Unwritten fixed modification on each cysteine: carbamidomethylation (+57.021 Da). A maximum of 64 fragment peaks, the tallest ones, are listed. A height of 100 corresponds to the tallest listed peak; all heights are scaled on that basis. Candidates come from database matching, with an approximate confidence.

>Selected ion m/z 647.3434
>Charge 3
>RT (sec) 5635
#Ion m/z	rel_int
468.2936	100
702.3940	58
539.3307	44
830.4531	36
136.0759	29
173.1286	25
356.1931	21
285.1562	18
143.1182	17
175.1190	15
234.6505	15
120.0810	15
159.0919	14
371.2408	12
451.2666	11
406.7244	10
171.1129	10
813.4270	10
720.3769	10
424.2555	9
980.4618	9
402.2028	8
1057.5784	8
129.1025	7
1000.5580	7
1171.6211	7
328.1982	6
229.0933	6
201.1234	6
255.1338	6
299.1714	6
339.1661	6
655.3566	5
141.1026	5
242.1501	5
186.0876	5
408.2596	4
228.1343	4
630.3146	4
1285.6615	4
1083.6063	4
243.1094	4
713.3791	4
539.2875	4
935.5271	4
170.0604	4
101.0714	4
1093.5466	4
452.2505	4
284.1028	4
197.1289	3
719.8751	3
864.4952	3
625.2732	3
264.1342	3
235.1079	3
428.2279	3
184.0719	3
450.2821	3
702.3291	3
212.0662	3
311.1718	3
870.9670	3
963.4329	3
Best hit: GLNALWNNGGIQYAPPVR
ID confidence: firm, 99%
Modifications: none | Chemical formula: C88H134N26O24 | Calculated mass: 1939.0064 Da | Mass error: +1.0 ppm | Cleavages seen: 13 of 17
Labelled peaks: 468.2936 -> y4 | 702.3940 -> y6 | 539.3307 -> y5 | 830.4531 -> y7 | 136.0759 -> imm(Y) | 356.1931 -> b4 | 285.1562 -> b3 | 143.1182 -> a2 | 175.1190 -> y1 | 234.6505 -> y4++ | 159.0919 -> imm(W) | 371.2408 -> y3 | 451.2666 -> b5-H2O | 171.1129 -> b2 | 813.4270 -> y7-NH3 | 980.4618 -> b10-NH3 | 1057.5784 -> y10 | 1000.5580 -> y9 | 1171.6211 -> y11 | 328.1982 -> a4 | 229.0933 -> internal-NN | 299.1714 -> internal-LNA | 339.1661 -> b4-NH3 | 655.3566 -> b6 | 242.1501 -> internal-IQ | 186.0876 -> internal-NA | 228.1343 -> internal-LN | 1285.6615 -> y12 | 101.0714 -> imm(Q) | 1093.5466 -> b11-NH3 | 452.2505 -> b5-NH3 | 197.1289 -> internal-PV | 235.1079 -> internal-YA | 450.2821 -> y4-H2O

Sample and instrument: The digesting enzyme was trypsin. Spectrometer: Q Exactive HF.